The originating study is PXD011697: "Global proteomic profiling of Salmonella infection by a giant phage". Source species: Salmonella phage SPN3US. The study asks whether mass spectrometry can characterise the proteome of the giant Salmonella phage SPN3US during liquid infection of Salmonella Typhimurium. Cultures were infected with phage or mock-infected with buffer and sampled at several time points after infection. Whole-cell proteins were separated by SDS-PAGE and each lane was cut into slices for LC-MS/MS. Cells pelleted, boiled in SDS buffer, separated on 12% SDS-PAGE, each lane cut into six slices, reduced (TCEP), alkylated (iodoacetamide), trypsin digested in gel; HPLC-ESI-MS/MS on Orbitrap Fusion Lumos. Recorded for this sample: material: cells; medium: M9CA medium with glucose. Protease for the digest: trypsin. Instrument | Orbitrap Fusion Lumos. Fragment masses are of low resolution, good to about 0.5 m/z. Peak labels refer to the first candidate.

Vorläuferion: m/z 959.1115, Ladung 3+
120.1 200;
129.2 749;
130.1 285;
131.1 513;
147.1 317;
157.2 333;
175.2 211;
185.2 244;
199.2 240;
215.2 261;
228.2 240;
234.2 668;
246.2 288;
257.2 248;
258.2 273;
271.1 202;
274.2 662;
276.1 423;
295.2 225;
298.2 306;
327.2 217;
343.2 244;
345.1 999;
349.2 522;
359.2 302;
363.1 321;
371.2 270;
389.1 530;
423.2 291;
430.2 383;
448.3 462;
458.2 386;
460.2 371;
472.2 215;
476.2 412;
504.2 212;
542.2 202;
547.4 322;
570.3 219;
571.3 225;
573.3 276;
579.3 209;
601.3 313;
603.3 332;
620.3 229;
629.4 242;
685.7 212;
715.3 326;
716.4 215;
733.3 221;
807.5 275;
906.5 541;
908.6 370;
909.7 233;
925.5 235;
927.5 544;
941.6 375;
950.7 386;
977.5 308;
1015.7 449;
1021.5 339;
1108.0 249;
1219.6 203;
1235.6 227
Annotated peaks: [(147.1, "y1"), (234.2, "y2"), (349.2, "y3"), (175.2, "y3++"), (448.3, "y4"), (547.4, "y5"), (925.5, "y8"), (908.6, "y16++"), (1015.7, "y18++"), (274.2, "b2"), (389.1, "b3"), (476.2, "b4"), (733.3, "b6"), (129.2, "y1-H2O"), (371.2, "b3-H2O"), (458.2, "b4-H2O"), (246.2, "a2"), (715.3, "b6-H2O or y19+++")]
Peptide: LC[Carbamidomethyl]DSWAILTSGSEDHYDHQLVVDSK - 0.99
Modifications: carbamidomethylation on C2
Elemental formula: C124H187N33O44S
Theoretical neutral mass: 2874.3130 Da
Precursor mass error: -0.1 ppm
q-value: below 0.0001
Source protein: 5' nucleotidase, deoxy (Pyrimidine), cytosolic type C protein (NT5C) (SPN3US_0248, G5DEZ1)
Location: 72-96
Taxon: Salmonella phage
Precursor neutral mass: 2874.313 Da
Order taken from the database: L1-C2, W5-A6, L8-T9, S10-D17, H18-L20